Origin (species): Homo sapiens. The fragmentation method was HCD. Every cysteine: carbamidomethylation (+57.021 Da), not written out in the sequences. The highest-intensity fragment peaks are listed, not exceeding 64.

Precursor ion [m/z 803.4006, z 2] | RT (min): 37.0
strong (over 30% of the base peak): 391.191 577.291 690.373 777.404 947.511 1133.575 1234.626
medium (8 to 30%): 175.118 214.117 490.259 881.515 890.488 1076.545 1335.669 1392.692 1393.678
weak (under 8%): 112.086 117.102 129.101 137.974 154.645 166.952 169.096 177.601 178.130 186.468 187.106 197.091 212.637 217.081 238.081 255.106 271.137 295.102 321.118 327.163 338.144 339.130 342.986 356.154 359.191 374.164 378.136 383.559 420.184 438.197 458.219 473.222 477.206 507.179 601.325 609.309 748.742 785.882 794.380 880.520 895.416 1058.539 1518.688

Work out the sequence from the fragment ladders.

Precursor at m/z 803.4006 and 2+, hence neutral mass 1604.787 Da.

Stepping through the y ions from the C-terminus, beginning from water plus a proton (19.018):
y1 175.118: +156.100 = R
y3 391.191: +216.073 = maybe D + T, or E + S; order not shown
y4 490.259: +99.068 = V
y5 577.291: +87.032 = S
y6 690.373: +113.082 = L/I
y7 777.404: +87.031 = S
y8 890.488: +113.084 = L/I
y9 947.511: +57.023 = G
y10 1076.545: +129.034 = E
y11 1133.575: +57.030 = G
y12 1234.626: +101.051 = T
y13 1335.669: +101.043 = T
y14 1392.692: +57.023 = G
Last y -> MH+ (whole peptide): 213.10 = maybe N + V; order not shown

b ladder from the N-terminus, baseline proton = 1.007:
b2 214.117: +213.110 = maybe G + R, or N + V; order not shown
b3 271.137: +57.020 = G

Combined: [213.110 Da]GTTGEGLSLSV[216.073 Da]R. These steps give only the mass of each gap. Leu and Ile weigh the same, so both are written L.

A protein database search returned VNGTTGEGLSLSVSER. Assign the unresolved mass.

VN accounts for the 213.110 gap (calc. 213.111).
SE accounts for the 216.073 gap (calc. 216.075).
Whole peptide: calculated 1604.801 Da, measured 1604.787.

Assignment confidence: confident
Fragment annotation: 947.511 y9, 777.404 y7, 1133.575 y11, 577.291 y5, 1234.626 y12, 690.373 y6, 391.191 y3, 490.259 y4, 1076.545 y10, 890.488 y8, 175.118 y1, 1335.669 y13, 214.117 b2, 1392.692 y14, 271.137 b3, 197.091 b2-NH3, 217.081 int. SE, 1058.539 y10-H2O, 187.106 int. SV, 169.096 int. SV-H2O, 609.309 y12-NH3^2, 374.164 y3-NH3, 112.086 immonium R-NH3